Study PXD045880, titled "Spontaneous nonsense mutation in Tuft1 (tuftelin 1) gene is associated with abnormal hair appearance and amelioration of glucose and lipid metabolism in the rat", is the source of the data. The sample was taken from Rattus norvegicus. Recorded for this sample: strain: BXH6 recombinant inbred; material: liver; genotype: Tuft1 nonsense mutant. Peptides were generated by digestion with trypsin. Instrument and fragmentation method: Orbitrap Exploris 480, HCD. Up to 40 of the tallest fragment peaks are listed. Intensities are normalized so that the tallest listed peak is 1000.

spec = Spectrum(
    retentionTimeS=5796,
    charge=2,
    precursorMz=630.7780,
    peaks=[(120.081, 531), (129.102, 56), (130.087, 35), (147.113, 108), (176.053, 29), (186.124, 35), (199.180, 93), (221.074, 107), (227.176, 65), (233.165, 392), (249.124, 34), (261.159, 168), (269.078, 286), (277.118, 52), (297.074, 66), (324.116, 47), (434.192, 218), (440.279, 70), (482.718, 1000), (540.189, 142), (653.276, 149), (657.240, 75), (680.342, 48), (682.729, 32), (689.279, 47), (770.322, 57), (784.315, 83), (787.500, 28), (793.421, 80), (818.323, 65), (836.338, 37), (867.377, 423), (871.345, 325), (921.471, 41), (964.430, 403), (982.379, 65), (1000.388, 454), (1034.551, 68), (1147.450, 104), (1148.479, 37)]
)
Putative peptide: LFESMLSEC[+45.9877]R
Confidence: 0.99
Competing matches: none found
PTMs: methylthio (MMTS) blocking on C9 | Elemental formula: C52H85N13O17S3 | Calculated monoisotopic mass: 1259.5349 Da | Error: +5.2 ppm | Explained intensity: 40% | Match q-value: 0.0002 | Taxon: Rattus norvegicus | Neutral mass: 1259.541 Da | Residues the ladder does not order: S7-E8, C9-R10
Fragment annotation: 324.116: y2+; 540.189: y4+; 653.276: y5+; 784.315: y6+; 871.345: y7+; 1000.388: y8+; 1147.450: y9+; 261.159: b2+; 982.379: y8-H2O+; 233.165: a2+; 120.081: F immonium
Another precursor seems to contribute: FC[+45.9877]PPLC[+45.9877]TMEK, 2+, precursor 630.75. Ions: 147.113: y1+; 297.074: b2+; 657.240: y5+; 770.322: y6+; 867.377: y7+; 964.430: y8+